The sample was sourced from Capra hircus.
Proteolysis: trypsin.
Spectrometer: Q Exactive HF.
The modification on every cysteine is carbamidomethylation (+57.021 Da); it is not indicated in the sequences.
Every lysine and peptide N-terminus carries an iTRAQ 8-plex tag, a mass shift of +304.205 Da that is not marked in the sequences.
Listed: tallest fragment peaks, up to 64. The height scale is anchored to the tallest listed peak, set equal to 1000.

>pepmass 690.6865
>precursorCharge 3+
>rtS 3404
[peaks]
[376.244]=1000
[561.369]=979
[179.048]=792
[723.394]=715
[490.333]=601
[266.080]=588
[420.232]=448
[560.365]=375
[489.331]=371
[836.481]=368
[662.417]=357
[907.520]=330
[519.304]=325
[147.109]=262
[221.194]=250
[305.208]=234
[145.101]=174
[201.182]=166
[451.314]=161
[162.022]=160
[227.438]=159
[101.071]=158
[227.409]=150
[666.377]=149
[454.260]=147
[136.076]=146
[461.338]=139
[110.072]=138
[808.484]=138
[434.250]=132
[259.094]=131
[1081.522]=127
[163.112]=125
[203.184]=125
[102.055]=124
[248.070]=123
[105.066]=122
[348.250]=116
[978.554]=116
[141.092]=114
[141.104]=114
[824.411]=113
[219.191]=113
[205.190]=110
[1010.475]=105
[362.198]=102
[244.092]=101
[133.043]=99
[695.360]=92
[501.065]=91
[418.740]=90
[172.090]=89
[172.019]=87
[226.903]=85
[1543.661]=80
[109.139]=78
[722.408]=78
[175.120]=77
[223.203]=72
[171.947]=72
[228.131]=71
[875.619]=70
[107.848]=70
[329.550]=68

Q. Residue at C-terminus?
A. Cysteine, i.e. C.

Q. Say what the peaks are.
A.
- 179.048: y_1 +C
- 266.080: y_2 +S
- 420.232: b_1 +D
- 519.304: b_2 +V
- 666.377: b_3 +F
- 723.394: b_4 +G
- 836.481: b_5 +L
- 907.520: b_6 +A
- 978.554: b_7 +A
- 248.070: y_2-H2O
- 808.484: a_5
- 101.071: imm(Q)
- 133.043: imm(C(cam))

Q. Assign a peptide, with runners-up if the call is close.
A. DVFGLAAGSDQLNVISC (99%)

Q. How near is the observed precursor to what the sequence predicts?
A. Referenced to the computed m/z of 690.6875, the error is -1.4 ppm.

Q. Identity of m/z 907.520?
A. The peak at m/z 907.520 is the ion b_6, which here means the first 6 residues (DVFGLA), charge 1+.

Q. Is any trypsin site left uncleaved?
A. Count: 0.